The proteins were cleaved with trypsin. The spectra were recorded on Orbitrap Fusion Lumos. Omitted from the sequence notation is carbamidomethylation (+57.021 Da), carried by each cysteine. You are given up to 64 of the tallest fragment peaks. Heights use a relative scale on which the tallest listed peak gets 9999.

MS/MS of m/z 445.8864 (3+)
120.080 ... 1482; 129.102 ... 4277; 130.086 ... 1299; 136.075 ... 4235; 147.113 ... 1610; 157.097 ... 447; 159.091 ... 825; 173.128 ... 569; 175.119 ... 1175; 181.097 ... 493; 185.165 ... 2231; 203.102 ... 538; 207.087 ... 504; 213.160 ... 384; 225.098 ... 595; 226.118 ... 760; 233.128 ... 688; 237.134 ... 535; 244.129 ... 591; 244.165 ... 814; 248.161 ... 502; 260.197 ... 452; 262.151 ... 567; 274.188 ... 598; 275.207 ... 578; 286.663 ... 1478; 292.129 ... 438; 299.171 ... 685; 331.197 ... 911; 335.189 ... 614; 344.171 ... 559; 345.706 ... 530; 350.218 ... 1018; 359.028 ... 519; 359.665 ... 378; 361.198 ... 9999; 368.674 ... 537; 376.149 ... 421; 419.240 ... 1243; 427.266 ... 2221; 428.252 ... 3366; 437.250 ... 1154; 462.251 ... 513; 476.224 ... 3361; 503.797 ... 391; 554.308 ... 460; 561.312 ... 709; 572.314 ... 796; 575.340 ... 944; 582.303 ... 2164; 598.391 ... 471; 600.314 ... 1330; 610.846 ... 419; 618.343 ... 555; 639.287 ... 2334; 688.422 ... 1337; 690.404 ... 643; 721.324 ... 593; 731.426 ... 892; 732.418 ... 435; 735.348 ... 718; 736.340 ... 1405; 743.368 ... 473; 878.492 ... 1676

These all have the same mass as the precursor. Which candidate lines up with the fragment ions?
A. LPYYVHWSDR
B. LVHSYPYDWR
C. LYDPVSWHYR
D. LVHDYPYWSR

Choice B, LVHSYPYDWR. Counting the matched b and y ions gives 1 for A, 10 for B, 1 for C and 5 for D.

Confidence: almost certain
Fragment annotation: 361.198 y2 | 136.075 Y immonium | 476.224 y3 | 639.287 y4 | 185.165 a2 | 582.303 b5-18 | 736.340 y5 | 600.314 b5 | 419.240 b4-18 | 175.119 y1 | 437.250 b4 | 350.218 b3 | 159.091 W immonium | 225.098 HS internal | 344.171 y2-17 | 368.674 y5^2 | 237.134 VH internal | 207.087 HS-18 internal | 376.149 PYD internal | 213.160 b2 | 359.665 y5-18^2